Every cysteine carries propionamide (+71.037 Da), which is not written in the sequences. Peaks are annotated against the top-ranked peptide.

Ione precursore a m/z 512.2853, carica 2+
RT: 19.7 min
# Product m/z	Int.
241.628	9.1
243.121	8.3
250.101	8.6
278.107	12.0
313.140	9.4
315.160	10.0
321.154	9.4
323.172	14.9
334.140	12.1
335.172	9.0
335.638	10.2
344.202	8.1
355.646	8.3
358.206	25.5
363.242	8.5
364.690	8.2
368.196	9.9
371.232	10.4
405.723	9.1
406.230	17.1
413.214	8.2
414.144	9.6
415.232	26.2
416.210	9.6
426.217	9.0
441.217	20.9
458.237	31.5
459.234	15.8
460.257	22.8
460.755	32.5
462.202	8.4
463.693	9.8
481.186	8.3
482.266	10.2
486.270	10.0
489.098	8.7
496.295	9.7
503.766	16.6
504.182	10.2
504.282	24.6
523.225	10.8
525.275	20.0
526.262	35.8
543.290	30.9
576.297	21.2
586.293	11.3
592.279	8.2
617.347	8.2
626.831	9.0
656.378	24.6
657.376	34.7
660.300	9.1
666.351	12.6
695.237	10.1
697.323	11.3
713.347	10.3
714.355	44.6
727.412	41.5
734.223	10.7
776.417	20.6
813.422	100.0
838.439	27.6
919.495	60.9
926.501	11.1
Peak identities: 358.206 -> y4+, 415.232 -> y5+, 543.290 -> y6+, 656.378 -> y7+, 727.412 -> y8+, 405.723 -> y9++, 368.196 -> b4+, 666.351 -> b7+, 526.262 -> y6-NH3+, 503.766 -> parent-NH3++
Best match: NVT(-18.01)AIQGPGGK
Match confidence: 0.85
Runners-up: n/a
PTMs: dehydration on T3
Chemical formula: C44H74N14O14
Precursor error: +5.0 ppm
Backbone bonds with an ion: 6 of 10
Organism: Homo sapiens
Precursor neutral mass: 1022.556 Da

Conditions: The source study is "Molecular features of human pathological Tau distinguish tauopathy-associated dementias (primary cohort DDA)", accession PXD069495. Biological source: Homo sapiens. Sample details: material: cerebral cortex; clinical group: chronic traumatic encephalopathy; extract: sarkosyl-insoluble fraction. The proteins were cleaved with trypsin. Tandem mass spectra were obtained on timsTOF Pro.